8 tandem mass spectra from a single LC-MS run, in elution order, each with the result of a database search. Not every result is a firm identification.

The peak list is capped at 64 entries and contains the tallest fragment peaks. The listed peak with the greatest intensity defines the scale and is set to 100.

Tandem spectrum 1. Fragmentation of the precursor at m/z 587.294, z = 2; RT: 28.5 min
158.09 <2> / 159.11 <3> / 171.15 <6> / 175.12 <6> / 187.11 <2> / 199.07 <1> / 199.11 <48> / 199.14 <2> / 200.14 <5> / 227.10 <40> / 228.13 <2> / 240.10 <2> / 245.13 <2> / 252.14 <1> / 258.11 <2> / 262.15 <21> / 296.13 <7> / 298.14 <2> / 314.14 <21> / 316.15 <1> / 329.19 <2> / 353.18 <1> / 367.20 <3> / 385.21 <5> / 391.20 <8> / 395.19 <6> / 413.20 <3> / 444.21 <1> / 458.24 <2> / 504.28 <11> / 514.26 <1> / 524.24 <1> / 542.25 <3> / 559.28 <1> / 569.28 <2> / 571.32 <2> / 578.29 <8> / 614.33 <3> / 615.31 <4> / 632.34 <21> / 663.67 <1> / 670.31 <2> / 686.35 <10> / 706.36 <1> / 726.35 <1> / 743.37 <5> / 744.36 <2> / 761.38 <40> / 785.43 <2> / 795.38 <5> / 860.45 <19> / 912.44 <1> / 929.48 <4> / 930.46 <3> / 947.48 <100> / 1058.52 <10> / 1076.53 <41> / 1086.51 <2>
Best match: PESVEQLESR
Probability: 99%
Alternatives: none in contention
PTMs: none; Bond coverage: 9 of 9; Protein match: Sorting nexin-8 (SNX8, Q9Y5X2); Species: Homo sapiens
What each peak is:
947.48  y8+
199.11  a2+
1076.53  y9+
227.10  b2+
761.38  y6+
262.15  y2+
632.34  y5+
314.14  b3+
860.45  y7+
504.28  y4+
1058.52  y9-H2O+
391.20  y3+
578.29  prec-H2O++
296.13  b3-H2O+
395.19  b4-H2O+
175.12  y1+
743.37  y6-H2O+
385.21  a4+
929.48  y8-H2O+
615.31  y5-NH3+
930.46  y8-NH3+
614.33  y5-H2O+
413.20  b4+
542.25  b5+
159.11  int. SV-CO
258.11  int. EQ
670.31  b6+
245.13  y2-NH3+
158.09  y1-NH3+
187.11  int. SV
298.14  int. ESV-H2O
240.10  int. EQ-H2O
912.44  b8+
316.15  int. ESV
524.24  b5-H2O+
514.26  a5+
444.21  int. SVEQ

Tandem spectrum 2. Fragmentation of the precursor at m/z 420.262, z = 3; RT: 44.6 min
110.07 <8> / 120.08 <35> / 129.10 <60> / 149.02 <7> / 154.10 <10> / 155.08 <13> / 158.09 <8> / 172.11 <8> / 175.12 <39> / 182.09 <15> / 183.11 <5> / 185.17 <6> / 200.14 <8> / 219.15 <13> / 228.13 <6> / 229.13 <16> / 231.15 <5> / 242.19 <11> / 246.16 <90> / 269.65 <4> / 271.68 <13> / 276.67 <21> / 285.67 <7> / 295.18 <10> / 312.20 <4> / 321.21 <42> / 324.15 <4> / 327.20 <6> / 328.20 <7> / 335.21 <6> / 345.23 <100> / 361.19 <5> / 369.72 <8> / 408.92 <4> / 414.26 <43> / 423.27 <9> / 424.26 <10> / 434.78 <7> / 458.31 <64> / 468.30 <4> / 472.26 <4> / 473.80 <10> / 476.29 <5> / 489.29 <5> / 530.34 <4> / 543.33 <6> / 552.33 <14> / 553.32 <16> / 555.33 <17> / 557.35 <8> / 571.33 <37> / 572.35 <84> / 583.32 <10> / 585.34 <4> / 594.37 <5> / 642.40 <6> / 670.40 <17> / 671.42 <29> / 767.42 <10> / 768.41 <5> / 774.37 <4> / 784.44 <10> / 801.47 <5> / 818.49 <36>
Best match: (carb)-LKRFVNLVAR
Probability: 90%
Alternatives: none in contention
PTMs: carbamylation on the N-terminus; Bond coverage: 7 of 9; Protein match: Sorting nexin-8 (SNX8, Q9Y5X2); Species: Homo sapiens
What each peak is:
345.23  y3+
246.16  y2+
572.35  y5+
458.31  y4+
129.10  a1+
414.26  prec-H2O+++
175.12  y1+
818.49  y7+
120.08  immonium F
671.42  y6+
555.33  y5-NH3+
229.13  y2-NH3+
200.14  int. NL-CO
158.09  y1-NH3+
328.20  y3-NH3+
327.20  int. VNL
228.13  int. NL
543.33  y9-NH3++
801.47  b6+
361.19  int. FVN

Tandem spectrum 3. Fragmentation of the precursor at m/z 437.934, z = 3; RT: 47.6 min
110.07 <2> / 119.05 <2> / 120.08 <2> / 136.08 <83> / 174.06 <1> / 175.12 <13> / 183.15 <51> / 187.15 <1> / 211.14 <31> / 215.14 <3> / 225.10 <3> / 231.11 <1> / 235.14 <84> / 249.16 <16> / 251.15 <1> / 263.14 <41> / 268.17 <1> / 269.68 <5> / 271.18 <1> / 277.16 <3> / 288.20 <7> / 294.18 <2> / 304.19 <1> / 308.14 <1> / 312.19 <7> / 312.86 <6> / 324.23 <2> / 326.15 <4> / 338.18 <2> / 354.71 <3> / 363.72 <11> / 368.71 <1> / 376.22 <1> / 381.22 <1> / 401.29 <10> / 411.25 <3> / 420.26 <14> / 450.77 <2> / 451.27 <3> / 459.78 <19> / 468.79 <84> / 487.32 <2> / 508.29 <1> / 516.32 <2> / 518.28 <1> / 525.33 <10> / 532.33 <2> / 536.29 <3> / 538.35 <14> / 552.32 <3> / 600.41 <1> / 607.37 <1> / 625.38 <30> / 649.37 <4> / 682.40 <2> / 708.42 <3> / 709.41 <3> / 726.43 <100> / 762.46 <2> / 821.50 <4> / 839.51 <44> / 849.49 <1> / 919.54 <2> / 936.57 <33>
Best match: VYLPLTSHILR
Probability: 99%
Alternatives: none in contention
PTMs: none; Bond coverage: 9 of 10; Protein match: Sorting nexin-8 (SNX8, Q9Y5X2); Species: Homo sapiens
What each peak is:
726.43  y6+
468.79  y8++
235.14  a2+
136.08  immonium Y
183.15  int. LP-CO
839.51  y7+
263.14  b2+
936.57  y8+
211.14  int. LP
625.38  y5+
459.78  y8-H2O++
249.16  int. YL-CO
420.26  y7++
538.35  y4+
175.12  y1+
363.72  y6++
525.33  y9++
401.29  y3+
312.19  int. PLT
288.20  y2+
312.86  y8+++
269.68  y4++
821.50  y7-H2O+
649.37  int. PLTSHI
326.15  int. TSH
536.29  int. PLTSH
708.42  y6-H2O+
277.16  int. YL
411.25  y7-H2O++
215.14  int. LT
354.71  y6-H2O++
225.10  int. SH
110.07  immonium H
516.32  y9-H2O++
338.18  int. SHI
294.18  int. PLT-H2O
919.54  y8-NH3+
324.23  int. LPL
308.14  int. TSH-H2O
304.19  y5-H2O++
376.22  b3+
607.37  y5-H2O+
187.15  int. LT-CO
271.18  y2-NH3+
251.15  int. HI

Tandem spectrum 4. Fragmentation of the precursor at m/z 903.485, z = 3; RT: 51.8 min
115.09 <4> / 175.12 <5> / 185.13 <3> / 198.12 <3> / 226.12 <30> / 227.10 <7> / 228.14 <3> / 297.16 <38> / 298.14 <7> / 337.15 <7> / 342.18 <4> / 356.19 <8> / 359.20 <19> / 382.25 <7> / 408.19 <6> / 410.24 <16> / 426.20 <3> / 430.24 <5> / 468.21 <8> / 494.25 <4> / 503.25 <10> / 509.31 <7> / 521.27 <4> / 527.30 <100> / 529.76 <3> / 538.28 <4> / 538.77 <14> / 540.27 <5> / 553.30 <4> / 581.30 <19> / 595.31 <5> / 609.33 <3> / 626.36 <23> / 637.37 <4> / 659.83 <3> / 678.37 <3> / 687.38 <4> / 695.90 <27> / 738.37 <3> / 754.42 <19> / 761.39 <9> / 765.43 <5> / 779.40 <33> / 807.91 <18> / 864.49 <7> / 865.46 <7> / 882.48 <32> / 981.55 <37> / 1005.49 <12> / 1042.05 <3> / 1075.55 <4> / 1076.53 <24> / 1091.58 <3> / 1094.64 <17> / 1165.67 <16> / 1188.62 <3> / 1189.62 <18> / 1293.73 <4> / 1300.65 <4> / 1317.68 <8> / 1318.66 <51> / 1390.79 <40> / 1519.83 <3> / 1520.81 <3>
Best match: PPASDLPTPQ(deam)AIEPQAIVQQVPAPSR
Probability: 99%
Alternatives: none in contention
PTMs: deamidation on Q10; Bond coverage: 18 of 25; Protein match: Sorting nexin-8 (SNX8, Q9Y5X2); Species: Homo sapiens
What each peak is:
527.30  y5+
1318.66  b13+
1390.79  y13+
297.16  int. PQA
981.55  y9+
779.40  b8+
882.48  y8+
226.12  int. PQ
695.90  y13++
1076.53  b11+
626.36  y6+
359.20  y3+
754.42  y7+
581.30  b6+
1189.62  b12+
1094.64  y10+
1165.67  y11+
410.24  int. PQAI
1005.49  b10+
761.39  b8-H2O+
468.21  b5+
356.19  int. VQQ
227.10  int. PQ(deam)
509.31  int. PQAIV
865.46  y8-NH3+
175.12  y1+
540.27  int. PQ(deam)AIE
430.24  y4+
687.38  y13-NH3++
342.18  y3-NH3+
1300.65  b13-H2O+
553.30  a6+
1293.73  y12+
228.14  int. VQ
1519.83  y14+
426.20  int. EPQA
198.12  int. PQ-CO
185.13  int. AI
609.33  int. PTPQ(deam)AI

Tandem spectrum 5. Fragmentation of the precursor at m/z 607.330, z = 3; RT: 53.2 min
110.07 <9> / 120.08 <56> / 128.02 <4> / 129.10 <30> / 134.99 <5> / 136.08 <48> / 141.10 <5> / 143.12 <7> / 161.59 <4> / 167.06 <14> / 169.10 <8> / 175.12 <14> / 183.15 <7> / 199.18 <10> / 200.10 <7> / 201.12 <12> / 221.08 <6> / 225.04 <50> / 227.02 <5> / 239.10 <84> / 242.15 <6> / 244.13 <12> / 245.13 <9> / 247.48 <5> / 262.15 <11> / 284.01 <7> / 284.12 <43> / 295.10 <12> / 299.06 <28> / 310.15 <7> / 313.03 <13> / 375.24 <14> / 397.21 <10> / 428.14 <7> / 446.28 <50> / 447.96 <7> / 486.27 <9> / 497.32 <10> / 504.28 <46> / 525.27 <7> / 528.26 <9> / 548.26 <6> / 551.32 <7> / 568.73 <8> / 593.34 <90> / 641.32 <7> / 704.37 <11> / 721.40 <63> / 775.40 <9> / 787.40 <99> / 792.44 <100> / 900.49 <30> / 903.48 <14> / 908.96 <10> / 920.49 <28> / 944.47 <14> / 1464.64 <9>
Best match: KDFLPADIQAQFAISR
Probability: 99%
Alternatives: none in contention
PTMs: none; Bond coverage: 11 of 15; Protein match: Sorting nexin-8 (SNX8, Q9Y5X2); Species: Homo sapiens
What each peak is:
792.44  y7+
787.40  b7+
593.34  y5+
721.40  y6+
120.08  immonium F
446.28  y4+
504.28  b4+
284.12  int. PAD
900.49  b8+
920.49  y8+
175.12  y1+
375.24  y3+
903.48  y8-NH3+
244.13  b2+
201.12  int. IS
262.15  y2+
704.37  y6-NH3+
397.21  int. LPAD
245.13  y2-NH3+
486.27  b4-H2O+
169.10  int. PA
200.10  int. QA
525.27  int. PADIQ
242.15  int. IQ
141.10  int. PA-CO

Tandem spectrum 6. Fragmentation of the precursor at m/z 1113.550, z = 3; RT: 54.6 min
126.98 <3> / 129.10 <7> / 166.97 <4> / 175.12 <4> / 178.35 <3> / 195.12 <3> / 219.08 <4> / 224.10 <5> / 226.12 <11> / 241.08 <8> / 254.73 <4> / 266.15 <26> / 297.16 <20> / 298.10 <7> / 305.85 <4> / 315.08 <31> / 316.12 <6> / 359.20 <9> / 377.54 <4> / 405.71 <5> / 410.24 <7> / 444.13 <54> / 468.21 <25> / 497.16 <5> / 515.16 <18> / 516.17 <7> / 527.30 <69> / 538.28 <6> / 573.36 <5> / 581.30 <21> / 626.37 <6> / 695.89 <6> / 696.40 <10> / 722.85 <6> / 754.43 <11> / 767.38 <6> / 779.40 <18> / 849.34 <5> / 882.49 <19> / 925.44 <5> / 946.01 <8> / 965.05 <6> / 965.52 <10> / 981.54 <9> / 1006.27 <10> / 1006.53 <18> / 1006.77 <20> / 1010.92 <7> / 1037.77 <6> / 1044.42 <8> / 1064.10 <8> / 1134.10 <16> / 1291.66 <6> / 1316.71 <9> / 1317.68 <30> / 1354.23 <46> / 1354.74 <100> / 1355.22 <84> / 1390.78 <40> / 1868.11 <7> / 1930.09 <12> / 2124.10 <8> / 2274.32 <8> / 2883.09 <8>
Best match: ADEEADPPASDLPTPQAIEPQAIVQQVPAPSR at M+1
Probability: 70%
Alternatives: ADEEADPPASDLPTPQ(deam)AIEPQAIVQQVPAPSR - 20%
The 1 Da shift has two readings: isotope or deamidation.
Protein match: Sorting nexin-8 (SNX8, Q9Y5X2); Species: Homo sapiens
What each peak is for the leading candidate:
1354.74  y26++ isotope
527.30  y5+
1354.23  y26++
1390.78  y13+
266.15  int. PPA
468.21  int. PPASD
581.30  int. PPASDL
297.16  int. PQA
882.49  y8+
754.43  y7+
696.40  y13++ isotope
359.20  y3+
981.54  y9+
1064.10  y20++
410.24  int. PQAI
298.10  b3-H2O+
626.37  y6+
316.12  b3+
965.05  y18++
695.89  y13++
175.12  y1+

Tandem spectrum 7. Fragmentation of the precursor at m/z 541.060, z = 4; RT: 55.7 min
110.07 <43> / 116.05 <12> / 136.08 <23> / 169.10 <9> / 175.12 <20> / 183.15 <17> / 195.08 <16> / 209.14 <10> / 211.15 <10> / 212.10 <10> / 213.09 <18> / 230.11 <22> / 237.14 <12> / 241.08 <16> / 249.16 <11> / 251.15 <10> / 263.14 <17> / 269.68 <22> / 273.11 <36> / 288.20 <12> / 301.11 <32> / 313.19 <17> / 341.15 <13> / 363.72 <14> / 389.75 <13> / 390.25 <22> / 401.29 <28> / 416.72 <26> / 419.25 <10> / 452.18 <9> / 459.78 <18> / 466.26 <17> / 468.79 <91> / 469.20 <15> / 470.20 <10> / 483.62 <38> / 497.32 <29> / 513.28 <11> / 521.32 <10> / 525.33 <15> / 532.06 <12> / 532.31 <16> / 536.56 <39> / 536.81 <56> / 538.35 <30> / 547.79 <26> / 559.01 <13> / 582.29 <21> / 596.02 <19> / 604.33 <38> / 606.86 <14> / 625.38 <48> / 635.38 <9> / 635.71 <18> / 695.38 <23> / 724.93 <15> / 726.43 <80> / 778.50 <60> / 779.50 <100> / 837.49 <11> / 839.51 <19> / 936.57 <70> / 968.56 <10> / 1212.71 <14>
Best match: QETQLIHVYLPLTSHILR
Probability: 99%
Alternatives: none in contention
PTMs: none; Bond coverage: 14 of 17; Protein match: Sorting nexin-8 (SNX8, Q9Y5X2); Species: Homo sapiens
What each peak is:
468.79  y8++
726.43  y6+
936.57  y8+
536.81  prec-NH3++++
625.38  y5+
110.07  immonium H
536.56  prec-H2O++++
483.62  y12+++
604.33  b10-H2O++
538.35  y4+
401.29  y3+
416.72  b7-H2O++
547.79  b9-H2O++
136.08  immonium Y
695.38  b6-H2O+
269.68  y4++
230.11  a2+
582.29  b5-H2O+
175.12  y1+
839.51  y7+
459.78  y8-H2O++
635.71  y16+++ isotope
313.19  y5++
183.15  int. LP-CO
263.14  int. VY
466.26  b8-H2O++
241.08  b2-NH3+
469.20  b4-H2O+
525.33  y9++
724.93  y12++
363.72  y6++
1212.71  y10+
606.86  y10++
341.15  b3-H2O+
559.01  y14+++
288.20  y2+
237.14  int. HV
513.28  int. IHVY
470.20  b4-NH3+
521.32  y13+++
251.15  int. IH
211.15  int. LP
209.14  int. HV-CO
635.38  y16+++

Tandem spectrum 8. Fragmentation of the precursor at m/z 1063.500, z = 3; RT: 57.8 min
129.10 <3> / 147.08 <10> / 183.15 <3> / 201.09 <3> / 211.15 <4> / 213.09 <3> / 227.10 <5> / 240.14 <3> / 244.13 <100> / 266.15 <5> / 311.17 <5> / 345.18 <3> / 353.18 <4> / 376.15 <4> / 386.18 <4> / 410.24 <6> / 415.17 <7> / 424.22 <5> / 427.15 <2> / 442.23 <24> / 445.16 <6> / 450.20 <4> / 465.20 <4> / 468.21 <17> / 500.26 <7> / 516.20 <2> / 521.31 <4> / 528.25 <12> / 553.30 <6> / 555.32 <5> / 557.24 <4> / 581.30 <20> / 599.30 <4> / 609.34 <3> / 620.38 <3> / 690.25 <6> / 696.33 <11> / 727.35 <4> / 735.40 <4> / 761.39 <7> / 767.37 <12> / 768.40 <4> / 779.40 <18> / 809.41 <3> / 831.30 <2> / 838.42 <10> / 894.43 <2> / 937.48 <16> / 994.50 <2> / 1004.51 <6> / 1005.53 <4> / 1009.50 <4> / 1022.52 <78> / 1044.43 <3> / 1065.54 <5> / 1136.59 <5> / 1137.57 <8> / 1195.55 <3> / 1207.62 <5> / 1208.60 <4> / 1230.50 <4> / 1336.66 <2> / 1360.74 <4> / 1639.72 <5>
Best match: AMDPLPAAAVGAAAEAEADEEADPPASDLPTPQ
Probability: 99%
Alternatives: none in contention
PTMs: none; Bond coverage: 16 of 32; Protein match: Sorting nexin-8 (SNX8, Q9Y5X2); Species: Homo sapiens
What each peak is:
244.13  y2+
1022.52  y10+
442.23  y4+
581.30  int. PPASDL
468.21  int. PPASD
937.48  b10+
528.25  b5+
767.37  b8+
147.08  y1+
838.42  b9+
415.17  b4+
500.26  a5+
1004.51  y10-H2O+
410.24  int. PAAAV
445.16  int. EADE
1136.59  b13+
424.22  y4-H2O+
266.15  int. PPA
311.17  int. PAAA
1065.54  b12+
555.32  y5+
227.10  y2-NH3+
1207.62  b14+
521.31  int. PLPAAA
353.18  int. PPAS
211.15  int. PL
240.14  int. PAA
183.15  int. PL-CO
345.18  y3+
201.09  int. AE
213.09  int. DP
994.50  b11+
1336.66  b15+

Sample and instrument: Taxon: Homo sapiens. Precursor fragmentation: HCD.